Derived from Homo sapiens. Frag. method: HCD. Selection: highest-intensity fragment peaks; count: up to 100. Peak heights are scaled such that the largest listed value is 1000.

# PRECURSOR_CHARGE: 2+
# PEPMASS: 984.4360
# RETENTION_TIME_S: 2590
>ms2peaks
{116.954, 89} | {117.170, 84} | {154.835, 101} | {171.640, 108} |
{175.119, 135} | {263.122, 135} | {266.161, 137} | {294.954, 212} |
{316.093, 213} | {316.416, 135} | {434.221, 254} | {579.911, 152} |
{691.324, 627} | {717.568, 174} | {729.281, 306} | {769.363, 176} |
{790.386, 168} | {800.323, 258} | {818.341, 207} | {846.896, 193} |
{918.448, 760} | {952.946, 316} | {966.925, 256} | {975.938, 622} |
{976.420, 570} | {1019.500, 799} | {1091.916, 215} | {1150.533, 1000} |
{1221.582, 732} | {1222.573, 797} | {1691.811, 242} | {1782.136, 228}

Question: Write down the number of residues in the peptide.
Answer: A total of 19 residues.

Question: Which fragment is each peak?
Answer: 175.119 [y1] | 434.221 [y3] | 691.324 [y5] | 790.386 [y6] | 918.448 [y8] | 1019.500 [y9] | 1150.533 [y10] | 1221.582 [y11] | 1691.811 [y17] | 818.341 [b9] | 316.093 [b3-H2O] | 729.281 [b8-H2O] | 800.323 [b9-H2O] | 975.938 [precursor-NH3++]

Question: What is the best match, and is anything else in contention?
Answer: EM[Oxidation]GAGDGLAMTGAVQEQMR
Confidence: confident, 99%

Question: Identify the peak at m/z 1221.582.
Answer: At m/z 1221.582 the ion is y11, which denotes the last 11 residues (AMTGAVQEQMR), charge 1+.

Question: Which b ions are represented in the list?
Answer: b9.

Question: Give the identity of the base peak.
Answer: At m/z 1150.533 the ion is y10, which denotes the last 10 residues (MTGAVQEQMR), charge 1+.

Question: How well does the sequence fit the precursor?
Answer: Calc. m/z 984.4346, error +1.4 ppm.